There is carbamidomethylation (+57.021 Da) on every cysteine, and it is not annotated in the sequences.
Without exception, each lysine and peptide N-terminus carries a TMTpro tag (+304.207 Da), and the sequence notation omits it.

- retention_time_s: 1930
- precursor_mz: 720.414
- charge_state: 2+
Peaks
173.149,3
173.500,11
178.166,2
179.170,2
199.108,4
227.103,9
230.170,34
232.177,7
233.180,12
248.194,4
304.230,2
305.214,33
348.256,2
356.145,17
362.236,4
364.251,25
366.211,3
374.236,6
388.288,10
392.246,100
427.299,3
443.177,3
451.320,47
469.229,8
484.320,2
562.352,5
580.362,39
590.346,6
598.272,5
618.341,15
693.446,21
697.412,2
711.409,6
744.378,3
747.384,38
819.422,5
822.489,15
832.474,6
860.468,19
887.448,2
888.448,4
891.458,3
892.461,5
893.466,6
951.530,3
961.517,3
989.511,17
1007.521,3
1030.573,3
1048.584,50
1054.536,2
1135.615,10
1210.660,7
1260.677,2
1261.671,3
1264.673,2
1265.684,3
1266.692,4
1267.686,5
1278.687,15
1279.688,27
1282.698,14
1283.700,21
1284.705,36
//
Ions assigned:
- 392.246: b1
- 1048.584: y6
- 451.320: y1
- 580.362: y2
- 747.384: b4
- 305.214: whole tag
- 364.251: a1
- 693.446: y3
- 860.468: b5
- 356.145: internal PEE
- 989.511: b6
- 618.341: b3
- 822.489: y4
- 227.103: internal PE
- 469.229: internal PEEI
- 711.409: parent-H2O++
- 832.474: a5
- 590.346: a3
- 598.272: internal PEEIE
- 562.352: y2-H2O
- 199.108: internal PE-CO
- 951.530: y5
- 1030.573: y6-H2O
- 961.517: a6
Putative IDs:
* SPEEIEK - 0.60
* SPEELEK - 0.40
Neutral mass: 1438.813 Da

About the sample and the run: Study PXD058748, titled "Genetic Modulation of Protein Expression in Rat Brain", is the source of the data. Organism: Rattus norvegicus. Peptides were produced with trypsin as the protease. Instrument: Orbitrap Fusion; fragmentation: HCD.